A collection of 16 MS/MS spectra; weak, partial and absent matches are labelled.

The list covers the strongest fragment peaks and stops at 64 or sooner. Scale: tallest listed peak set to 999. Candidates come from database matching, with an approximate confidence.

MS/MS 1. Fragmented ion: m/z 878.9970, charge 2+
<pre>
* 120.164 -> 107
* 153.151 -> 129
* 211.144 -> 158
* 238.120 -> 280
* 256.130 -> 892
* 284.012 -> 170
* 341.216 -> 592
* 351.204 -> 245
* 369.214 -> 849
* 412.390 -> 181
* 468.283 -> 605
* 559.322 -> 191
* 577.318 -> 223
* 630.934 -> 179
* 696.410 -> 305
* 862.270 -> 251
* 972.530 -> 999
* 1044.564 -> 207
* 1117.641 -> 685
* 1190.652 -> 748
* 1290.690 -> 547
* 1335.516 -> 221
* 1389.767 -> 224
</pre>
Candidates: no confident match
Precursor neutral mass: 1755.979 Da

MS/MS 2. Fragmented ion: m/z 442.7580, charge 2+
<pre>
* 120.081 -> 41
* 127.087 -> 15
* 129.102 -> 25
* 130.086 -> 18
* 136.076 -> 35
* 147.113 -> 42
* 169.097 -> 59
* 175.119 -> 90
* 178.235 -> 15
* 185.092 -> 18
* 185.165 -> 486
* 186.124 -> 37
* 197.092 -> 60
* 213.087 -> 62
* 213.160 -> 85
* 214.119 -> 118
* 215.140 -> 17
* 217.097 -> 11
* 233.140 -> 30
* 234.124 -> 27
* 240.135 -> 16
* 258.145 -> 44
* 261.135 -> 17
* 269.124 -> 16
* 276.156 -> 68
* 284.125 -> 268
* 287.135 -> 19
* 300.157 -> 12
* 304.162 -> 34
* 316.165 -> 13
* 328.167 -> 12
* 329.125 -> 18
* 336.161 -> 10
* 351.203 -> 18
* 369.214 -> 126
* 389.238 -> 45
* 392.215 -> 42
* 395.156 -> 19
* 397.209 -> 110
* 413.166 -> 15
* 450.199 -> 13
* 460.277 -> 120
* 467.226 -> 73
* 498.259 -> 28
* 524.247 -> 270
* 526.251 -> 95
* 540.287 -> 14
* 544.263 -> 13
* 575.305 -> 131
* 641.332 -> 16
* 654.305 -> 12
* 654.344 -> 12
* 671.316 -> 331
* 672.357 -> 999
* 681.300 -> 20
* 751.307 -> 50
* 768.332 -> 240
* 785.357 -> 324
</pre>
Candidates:
- VIPDAIEK, probability 98%
Chemical formula: C40H69N9O13
Precursor neutral mass: 883.501 Da
Peak labels:
y1-H2O 129.102
y1-NH3 130.086
y1 147.113
int PD-CO 185.092
a2 185.165
int PD 213.087
b2 213.160
y2-H2O 258.145
y2 276.156
int PDA 284.125
int DAI 300.157
y6-NH3^2 328.167
y3 389.238
int IPDA 397.209
y4 460.277
int PDAIE 526.251
y5 575.305
y6-H2O 654.344
y6 672.357

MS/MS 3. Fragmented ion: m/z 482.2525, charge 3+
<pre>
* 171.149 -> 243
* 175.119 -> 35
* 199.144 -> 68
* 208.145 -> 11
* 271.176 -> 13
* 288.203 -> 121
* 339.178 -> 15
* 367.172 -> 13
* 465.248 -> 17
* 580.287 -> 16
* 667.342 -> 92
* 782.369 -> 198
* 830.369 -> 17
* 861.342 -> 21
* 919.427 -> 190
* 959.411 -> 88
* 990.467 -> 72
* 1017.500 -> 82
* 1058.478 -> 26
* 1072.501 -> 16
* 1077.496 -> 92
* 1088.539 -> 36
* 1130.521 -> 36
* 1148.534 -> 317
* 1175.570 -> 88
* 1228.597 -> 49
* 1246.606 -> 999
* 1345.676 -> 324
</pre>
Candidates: not identified
Precursor neutral mass: 1443.736 Da

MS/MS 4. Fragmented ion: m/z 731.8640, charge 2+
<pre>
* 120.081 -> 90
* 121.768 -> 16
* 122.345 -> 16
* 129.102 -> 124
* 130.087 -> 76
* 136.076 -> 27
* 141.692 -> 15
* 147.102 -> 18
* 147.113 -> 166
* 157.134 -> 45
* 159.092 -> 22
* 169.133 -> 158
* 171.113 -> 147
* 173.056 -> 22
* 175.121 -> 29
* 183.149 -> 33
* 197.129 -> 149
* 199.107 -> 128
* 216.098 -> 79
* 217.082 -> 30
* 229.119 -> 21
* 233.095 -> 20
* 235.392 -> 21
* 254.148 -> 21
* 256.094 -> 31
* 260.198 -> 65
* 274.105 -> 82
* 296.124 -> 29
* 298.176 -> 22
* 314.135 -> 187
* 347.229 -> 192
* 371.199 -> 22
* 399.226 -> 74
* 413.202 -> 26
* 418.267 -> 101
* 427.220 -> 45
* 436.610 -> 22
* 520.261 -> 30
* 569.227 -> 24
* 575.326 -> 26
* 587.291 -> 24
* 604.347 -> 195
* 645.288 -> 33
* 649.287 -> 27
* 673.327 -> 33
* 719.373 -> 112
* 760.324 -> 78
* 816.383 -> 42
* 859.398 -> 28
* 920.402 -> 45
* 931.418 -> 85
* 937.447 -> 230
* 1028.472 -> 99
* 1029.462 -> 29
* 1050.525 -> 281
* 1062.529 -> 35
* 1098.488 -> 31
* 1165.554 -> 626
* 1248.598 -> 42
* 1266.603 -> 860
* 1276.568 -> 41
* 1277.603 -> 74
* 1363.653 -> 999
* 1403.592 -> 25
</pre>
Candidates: unidentified
Precursor neutral mass: 1461.713 Da

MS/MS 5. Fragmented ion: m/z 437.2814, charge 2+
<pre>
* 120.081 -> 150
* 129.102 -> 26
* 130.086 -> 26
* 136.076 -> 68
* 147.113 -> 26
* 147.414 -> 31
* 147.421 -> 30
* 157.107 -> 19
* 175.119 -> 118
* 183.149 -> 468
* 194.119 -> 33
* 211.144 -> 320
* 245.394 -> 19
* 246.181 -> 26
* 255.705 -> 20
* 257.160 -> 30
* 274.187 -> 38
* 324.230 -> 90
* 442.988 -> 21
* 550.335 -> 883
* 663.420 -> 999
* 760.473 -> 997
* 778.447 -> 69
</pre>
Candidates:
- LPLLYVR, probability 85%
Chemical formula: C43H72N10O9
Precursor neutral mass: 872.548 Da
Peak labels:
imm(Y) 136.076
y1-H2O 157.107
y1 175.119
a2 183.149
b2 211.144
y2-NH3 257.160
y2 274.187
b3 324.230
y4 550.335
y5 663.420
y6 760.473

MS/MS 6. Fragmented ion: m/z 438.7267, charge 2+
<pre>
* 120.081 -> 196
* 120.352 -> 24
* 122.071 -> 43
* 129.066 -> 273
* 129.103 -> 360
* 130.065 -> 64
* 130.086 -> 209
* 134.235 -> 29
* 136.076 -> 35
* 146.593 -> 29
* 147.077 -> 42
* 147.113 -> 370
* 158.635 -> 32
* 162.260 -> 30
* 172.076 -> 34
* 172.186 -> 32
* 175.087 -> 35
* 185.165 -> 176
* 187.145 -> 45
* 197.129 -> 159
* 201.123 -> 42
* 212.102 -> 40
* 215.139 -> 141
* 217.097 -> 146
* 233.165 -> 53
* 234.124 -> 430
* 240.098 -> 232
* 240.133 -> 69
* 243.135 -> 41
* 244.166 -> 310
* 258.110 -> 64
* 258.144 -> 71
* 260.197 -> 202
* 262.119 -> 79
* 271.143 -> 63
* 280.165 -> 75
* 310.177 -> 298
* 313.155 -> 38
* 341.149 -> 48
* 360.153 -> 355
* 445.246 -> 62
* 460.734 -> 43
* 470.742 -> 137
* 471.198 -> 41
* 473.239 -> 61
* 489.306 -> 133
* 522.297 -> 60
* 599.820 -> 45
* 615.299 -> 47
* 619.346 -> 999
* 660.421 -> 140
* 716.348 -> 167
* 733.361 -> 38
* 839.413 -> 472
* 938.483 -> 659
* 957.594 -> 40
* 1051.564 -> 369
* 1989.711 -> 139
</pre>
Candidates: unidentified
Precursor neutral mass: 875.439 Da

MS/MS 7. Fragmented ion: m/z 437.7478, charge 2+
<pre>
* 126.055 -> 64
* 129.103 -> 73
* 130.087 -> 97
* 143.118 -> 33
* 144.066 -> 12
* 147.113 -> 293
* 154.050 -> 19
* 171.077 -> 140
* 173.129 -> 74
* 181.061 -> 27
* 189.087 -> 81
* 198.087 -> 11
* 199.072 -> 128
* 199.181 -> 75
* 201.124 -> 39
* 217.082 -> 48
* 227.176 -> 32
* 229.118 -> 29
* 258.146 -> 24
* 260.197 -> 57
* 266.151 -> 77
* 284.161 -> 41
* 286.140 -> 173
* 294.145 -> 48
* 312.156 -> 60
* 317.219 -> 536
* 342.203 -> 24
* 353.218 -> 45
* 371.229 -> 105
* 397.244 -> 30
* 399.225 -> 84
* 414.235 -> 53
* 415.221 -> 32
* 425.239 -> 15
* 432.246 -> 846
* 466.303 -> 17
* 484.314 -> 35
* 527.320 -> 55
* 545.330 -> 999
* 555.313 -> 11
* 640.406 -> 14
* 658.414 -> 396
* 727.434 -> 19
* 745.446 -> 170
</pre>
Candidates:
- ESLLDGIK, probability 99%
Chemical formula: C38H67N9O14
Precursor neutral mass: 873.481 Da
Peak labels:
y1-H2O 129.103
y1-NH3 130.087
y1 147.113
int SL-CO 173.129
a2 189.087
b2-H2O 199.072
int LL-CO 199.181
int SL 201.124
b2 217.082
int LL 227.176
int LD 229.118
y2 260.197
int LDG 286.140
b3-H2O 312.156
y3 317.219
int LLD 342.203
int LLDG 399.225
y4-H2O 414.235
y4-NH3 415.221
b4-H2O 425.239
y4 432.246
y5-H2O 527.320
y5 545.330
y6-H2O 640.406
y6 658.414
y7-H2O 727.434
y7 745.446

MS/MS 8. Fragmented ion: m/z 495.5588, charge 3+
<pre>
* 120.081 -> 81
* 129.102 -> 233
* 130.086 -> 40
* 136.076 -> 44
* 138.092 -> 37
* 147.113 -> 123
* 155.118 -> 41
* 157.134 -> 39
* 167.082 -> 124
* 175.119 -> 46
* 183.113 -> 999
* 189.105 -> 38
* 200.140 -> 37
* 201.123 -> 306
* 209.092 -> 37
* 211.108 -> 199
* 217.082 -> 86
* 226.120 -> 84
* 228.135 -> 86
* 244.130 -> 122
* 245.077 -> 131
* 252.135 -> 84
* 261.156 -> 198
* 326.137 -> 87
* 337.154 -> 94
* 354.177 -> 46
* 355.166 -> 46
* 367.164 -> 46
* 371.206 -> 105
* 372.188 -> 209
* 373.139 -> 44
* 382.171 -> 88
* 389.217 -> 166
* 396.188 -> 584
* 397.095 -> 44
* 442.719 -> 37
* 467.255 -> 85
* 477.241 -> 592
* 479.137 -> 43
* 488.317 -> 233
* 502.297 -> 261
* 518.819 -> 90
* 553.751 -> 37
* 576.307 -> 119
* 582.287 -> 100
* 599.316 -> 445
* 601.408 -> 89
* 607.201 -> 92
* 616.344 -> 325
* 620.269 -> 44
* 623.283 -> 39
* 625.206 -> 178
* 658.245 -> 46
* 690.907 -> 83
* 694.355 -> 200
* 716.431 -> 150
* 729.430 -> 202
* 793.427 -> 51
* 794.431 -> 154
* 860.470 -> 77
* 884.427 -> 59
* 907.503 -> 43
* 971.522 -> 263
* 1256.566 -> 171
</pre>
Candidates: none found
Precursor neutral mass: 1483.655 Da

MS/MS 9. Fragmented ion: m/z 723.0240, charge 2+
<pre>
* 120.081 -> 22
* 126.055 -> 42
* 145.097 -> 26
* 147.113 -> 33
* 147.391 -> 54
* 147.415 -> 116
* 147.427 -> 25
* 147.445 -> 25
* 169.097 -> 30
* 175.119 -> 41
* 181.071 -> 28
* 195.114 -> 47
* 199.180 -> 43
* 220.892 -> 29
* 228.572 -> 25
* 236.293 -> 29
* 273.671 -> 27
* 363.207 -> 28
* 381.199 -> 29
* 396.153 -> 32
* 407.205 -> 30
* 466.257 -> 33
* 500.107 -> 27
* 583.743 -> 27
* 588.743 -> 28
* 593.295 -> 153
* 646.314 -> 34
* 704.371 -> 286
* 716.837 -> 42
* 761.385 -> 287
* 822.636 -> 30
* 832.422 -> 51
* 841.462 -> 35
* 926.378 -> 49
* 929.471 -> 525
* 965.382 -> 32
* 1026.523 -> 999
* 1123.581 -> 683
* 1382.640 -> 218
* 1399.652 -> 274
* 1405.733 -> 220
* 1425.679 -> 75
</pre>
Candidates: none found
Precursor neutral mass: 1444.033 Da

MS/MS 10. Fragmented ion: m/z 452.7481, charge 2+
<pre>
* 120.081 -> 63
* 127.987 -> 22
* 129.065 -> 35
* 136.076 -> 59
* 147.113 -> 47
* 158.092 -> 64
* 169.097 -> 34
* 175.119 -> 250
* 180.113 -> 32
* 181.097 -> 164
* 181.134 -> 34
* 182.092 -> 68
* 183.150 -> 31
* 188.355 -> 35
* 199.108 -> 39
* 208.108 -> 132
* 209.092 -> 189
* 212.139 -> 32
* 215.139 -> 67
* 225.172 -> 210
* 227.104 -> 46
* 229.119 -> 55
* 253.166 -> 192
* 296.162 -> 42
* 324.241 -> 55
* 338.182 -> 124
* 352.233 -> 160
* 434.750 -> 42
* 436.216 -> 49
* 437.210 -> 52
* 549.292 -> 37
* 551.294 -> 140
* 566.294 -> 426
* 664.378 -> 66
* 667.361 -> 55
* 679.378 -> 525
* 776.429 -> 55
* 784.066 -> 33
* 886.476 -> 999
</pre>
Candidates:
- QPLDLYR, probability 95%
Chemical formula: C41H65N11O12
Precursor neutral mass: 903.482 Da
Peak labels:
imm(Y) 136.076
y1-NH3 158.092
y1 175.119
b2-H2O 208.108
b2-NH3 209.092
int LD 229.119
y2 338.182
b4-H2O 436.216
y4 566.294
y5 679.378
y6 776.429

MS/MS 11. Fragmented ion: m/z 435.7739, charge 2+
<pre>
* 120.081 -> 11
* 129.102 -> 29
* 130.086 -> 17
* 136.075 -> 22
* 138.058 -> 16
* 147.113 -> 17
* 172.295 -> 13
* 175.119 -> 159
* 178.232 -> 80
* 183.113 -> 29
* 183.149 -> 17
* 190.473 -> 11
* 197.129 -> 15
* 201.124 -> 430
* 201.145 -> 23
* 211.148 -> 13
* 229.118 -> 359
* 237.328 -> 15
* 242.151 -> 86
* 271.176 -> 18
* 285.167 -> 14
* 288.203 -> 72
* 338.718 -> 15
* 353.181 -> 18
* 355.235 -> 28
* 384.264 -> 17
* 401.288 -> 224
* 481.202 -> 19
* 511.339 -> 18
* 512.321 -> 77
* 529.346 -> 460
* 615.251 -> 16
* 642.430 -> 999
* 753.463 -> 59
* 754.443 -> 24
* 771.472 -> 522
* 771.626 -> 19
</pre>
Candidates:
- VEIQLIR, probability 98%
Chemical formula: C39H71N11O11
Precursor neutral mass: 869.533 Da
Peak labels:
y1 175.119
a2 201.124
b2 229.118
int IQ 242.151
y2-NH3 271.176
y2 288.203
int IQL 355.235
y3-NH3 384.264
y3 401.288
y4-H2O 511.339
y4-NH3 512.321
y4 529.346
y5 642.430
y6-H2O 753.463
y6-NH3 754.443
y6 771.472

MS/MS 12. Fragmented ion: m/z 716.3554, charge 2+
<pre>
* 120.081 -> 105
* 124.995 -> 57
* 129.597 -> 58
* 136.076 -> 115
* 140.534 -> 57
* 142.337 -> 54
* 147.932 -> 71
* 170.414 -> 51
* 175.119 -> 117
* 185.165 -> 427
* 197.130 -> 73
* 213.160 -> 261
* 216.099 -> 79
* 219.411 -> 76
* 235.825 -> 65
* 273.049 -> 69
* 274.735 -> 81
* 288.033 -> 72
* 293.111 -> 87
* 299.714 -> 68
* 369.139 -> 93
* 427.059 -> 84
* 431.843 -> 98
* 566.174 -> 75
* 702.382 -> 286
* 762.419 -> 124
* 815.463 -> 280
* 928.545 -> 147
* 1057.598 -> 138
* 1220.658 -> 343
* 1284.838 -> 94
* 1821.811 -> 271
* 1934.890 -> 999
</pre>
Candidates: unknown
Precursor neutral mass: 1430.696 Da

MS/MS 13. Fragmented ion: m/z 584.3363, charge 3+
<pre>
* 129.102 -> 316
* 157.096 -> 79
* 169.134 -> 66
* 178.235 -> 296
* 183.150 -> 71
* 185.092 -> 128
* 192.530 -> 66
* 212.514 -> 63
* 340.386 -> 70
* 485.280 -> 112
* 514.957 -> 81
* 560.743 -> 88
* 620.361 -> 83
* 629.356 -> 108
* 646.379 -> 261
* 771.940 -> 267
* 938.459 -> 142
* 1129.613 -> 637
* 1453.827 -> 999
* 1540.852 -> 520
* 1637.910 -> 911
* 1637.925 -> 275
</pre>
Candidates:
- IPSPVKPEEKPTSTLK, probability 90%
Chemical formula: C79H135N19O25
Precursor neutral mass: 1749.987 Da
Peak labels:
y1-H2O 129.102
int PS-CO 157.096
a2 183.150
int PS 185.092
y13^3 485.280
y11^2 629.356
y6 646.379
y10 1129.613
y13 1453.827
y14 1540.852
y15 1637.910

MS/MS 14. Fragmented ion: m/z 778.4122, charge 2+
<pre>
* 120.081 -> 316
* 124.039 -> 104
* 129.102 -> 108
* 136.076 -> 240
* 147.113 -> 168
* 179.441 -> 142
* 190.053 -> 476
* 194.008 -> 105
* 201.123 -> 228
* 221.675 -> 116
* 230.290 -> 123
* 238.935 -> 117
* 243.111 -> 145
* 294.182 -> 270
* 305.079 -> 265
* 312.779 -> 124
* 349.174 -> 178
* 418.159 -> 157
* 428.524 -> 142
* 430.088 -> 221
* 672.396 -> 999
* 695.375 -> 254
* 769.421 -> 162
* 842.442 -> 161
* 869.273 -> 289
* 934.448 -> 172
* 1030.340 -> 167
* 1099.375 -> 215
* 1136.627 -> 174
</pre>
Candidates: no confident match
Precursor neutral mass: 1554.810 Da

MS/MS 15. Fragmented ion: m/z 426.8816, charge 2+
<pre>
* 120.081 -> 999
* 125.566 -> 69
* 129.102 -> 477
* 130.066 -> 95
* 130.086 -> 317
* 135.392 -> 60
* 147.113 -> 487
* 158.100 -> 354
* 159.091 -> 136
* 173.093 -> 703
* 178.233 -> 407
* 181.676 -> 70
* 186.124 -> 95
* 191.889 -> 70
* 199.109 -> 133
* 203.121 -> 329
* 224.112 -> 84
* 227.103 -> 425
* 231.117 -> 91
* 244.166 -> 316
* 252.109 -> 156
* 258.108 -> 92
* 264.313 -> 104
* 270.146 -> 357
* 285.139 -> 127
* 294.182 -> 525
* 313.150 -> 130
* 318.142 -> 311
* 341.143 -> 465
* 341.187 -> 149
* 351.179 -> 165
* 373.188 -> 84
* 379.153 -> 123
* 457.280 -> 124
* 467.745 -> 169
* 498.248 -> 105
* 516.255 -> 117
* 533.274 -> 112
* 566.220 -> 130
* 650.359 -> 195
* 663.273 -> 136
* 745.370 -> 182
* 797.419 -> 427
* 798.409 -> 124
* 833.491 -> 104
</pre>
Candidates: unknown
Precursor neutral mass: 851.749 Da

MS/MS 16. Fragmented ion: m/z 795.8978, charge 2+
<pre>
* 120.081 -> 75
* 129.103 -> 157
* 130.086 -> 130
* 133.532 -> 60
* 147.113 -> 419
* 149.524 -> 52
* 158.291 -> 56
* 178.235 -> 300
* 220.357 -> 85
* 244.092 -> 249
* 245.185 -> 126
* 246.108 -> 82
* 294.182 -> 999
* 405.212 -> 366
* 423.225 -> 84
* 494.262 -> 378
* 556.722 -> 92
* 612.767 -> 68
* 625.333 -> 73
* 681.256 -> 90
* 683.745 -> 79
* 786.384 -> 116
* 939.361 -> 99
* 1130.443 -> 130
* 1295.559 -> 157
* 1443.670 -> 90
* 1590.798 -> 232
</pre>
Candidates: not identified
Precursor neutral mass: 1589.781 Da

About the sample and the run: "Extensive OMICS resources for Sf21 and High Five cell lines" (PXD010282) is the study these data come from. The study covers Spodoptera frugiperda and Trichoplusia ni. Digestion enzyme: trypsin. Multiply charged fragments may be listed at their singly charged m/z, since the data were charge-deconvoluted.